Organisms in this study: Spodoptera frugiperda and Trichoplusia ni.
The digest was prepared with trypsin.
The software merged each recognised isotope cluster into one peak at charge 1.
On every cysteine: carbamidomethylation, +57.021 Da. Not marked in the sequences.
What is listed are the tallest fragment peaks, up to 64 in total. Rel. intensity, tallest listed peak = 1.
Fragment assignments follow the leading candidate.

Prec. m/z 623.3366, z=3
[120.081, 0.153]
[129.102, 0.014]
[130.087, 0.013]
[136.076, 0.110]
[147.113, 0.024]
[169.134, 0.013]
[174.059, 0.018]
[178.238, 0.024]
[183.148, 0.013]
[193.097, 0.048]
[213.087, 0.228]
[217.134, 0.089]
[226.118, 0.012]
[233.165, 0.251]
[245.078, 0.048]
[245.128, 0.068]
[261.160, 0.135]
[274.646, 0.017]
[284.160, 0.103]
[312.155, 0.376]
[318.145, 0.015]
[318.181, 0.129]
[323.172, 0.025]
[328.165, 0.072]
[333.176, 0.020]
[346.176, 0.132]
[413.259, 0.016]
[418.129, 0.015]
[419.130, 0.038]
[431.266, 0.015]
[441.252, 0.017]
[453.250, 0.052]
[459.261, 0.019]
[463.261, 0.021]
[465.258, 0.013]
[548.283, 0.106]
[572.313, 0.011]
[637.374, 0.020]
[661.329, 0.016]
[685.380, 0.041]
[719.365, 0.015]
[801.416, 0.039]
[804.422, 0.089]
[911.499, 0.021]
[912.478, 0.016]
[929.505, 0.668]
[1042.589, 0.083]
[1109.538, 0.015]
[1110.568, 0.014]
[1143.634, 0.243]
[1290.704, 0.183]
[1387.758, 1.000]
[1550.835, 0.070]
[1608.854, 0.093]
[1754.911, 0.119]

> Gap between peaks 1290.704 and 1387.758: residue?
Here the gap is 97.054, a match for proline (P) with its residue mass of 97.053.

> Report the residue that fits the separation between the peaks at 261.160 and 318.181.
Gap: 57.021 | Match: glycine (G) | Residue mass: 57.021

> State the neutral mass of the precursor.
1866.988 Da, found by subtracting 1.00728 from the m/z and multiplying the difference by 3.

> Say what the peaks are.
120.081 is Imm-F | 129.102 is y1-H2O | 130.087 is y1-NH3 | 136.076 is Imm-Y | 147.113 is y1 | 217.134 is int. PF-CO | 233.165 is a2 | 245.128 is int. PF | 261.160 is b2 | 318.145 is int. GYP | 318.181 is b3 | 328.165 is int. PFT-H2O | 333.176 is y3 | 346.176 is int. PFT | 459.261 is int. PFTI | 465.258 is y8 2+ | 685.380 is y12-H2O 2+ | 719.365 is y6 | 804.422 is y14 2+ | 911.499 is y8-H2O | 912.478 is y8-NH3 | 929.505 is y8 | 1042.589 is y9 | 1143.634 is y10 | 1290.704 is y11 | 1387.758 is y12 | 1754.911 is y15

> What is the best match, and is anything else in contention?
IFGYPFTIPLRTEGEK
P(correct): 99%